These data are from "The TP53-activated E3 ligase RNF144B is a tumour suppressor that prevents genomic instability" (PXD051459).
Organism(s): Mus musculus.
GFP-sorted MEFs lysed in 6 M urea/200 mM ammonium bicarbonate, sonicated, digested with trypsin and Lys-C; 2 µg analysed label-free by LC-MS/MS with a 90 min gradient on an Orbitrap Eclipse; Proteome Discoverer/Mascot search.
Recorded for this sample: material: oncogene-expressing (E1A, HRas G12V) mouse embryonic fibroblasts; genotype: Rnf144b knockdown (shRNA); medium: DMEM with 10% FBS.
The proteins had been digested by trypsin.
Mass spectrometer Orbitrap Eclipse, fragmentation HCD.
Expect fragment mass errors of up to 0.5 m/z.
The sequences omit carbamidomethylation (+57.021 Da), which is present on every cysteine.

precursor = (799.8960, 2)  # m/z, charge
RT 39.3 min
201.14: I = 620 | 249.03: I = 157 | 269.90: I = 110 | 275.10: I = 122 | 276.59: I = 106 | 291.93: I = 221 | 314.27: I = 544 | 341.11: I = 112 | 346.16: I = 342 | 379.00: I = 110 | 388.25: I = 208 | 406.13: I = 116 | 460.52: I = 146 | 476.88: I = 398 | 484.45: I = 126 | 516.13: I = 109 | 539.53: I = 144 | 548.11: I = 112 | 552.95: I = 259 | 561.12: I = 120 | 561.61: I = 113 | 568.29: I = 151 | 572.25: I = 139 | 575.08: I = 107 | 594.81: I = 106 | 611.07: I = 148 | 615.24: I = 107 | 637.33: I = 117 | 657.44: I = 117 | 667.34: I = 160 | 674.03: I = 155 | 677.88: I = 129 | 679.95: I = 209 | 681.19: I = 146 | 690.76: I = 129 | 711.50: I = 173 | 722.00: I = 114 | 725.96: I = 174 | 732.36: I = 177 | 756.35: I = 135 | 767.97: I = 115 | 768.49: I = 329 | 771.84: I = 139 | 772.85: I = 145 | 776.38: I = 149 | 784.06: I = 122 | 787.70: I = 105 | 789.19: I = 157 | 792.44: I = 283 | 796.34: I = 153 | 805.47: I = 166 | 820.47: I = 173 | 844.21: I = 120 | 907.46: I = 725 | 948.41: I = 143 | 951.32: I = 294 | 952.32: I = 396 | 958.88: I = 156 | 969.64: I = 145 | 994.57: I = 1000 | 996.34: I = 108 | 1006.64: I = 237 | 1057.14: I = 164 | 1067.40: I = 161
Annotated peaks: 275.10: y2 +QK; 346.16: y3 +A; 548.11: y5 +AM; 820.47: y8 +GNT; 907.46: y9 +S; 994.57: y10 +S; 756.35: y14^2; 201.14: b2 +SL; 314.27: b3 +I
Top hit: SLIYQSSGNTAMAQK 99%
Molecular formula: C67H111N19O24S; Theoretical neutral mass: 1597.7770 Da; Mass error: +0.3 ppm; Matched intensity: 30%; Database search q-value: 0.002; Source protein: General transcription factor IIIC, polypeptide 3 (Gtf3c3, Q3TMP1); Location: 860-874; Observed mass: 1597.777 Da; Cleavage: one end was not made by the enzyme